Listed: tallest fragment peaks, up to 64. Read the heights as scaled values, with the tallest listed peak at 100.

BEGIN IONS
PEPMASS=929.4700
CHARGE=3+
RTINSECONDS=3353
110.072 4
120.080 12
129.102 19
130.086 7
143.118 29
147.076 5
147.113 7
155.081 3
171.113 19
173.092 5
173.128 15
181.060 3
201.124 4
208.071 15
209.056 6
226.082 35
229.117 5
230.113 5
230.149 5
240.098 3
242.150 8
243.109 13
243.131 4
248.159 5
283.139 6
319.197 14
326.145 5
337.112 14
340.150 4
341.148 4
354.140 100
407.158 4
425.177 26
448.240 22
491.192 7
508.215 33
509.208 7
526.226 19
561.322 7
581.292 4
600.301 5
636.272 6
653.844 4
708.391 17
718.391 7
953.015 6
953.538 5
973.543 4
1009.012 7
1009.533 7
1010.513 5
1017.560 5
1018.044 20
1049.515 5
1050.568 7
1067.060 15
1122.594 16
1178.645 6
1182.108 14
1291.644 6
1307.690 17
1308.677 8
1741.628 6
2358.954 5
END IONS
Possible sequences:
1. [-17.0265]-QNQATQVELDQLKEQTQLFIEATK (good, 90%)
Precursor error: -9.0 ppm; Bond coverage: 17 of 23; Protein match: CLOCK-interacting pacemaker (CIPC, Q9C0C6); Protein's organism: Homo sapiens; Precursor neutral mass: 2785.388 Da; Stretches of unproven order: Q1-N2, L9-L12, T16-L18
Peaks accounted for:
120.080,F immonium
129.102,y1-H2O
130.086,y1-NH3
147.113,y1
155.081,internal AT-H2O
173.092,internal AT
201.124,internal VE-CO
208.071,b2-H2O
209.056,b2-NH3
226.082,b2
229.117,internal VE
230.113,internal TQ
230.149,y2-H2O
242.150,internal QL
243.109,internal NQ
243.131,internal EL
248.159,y2
319.197,y3
326.145,a3
337.112,b3-NH3
354.140,b3
425.177,b4
448.240,y4
508.215,b5-H2O
509.208,b5-NH3
526.226,b5
561.322,y5
636.272,b6-H2O
708.391,y6
718.391,y12++
953.015,y16++
1009.012,y17-NH3++
1017.560,y17++
1050.568,y9
1067.060,y18++
1122.594,y19-NH3++
1178.645,y10
1307.690,y11

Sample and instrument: The sample comes from Homo sapiens. The protease here was trypsin. For these spectra the fragmentation method was HCD.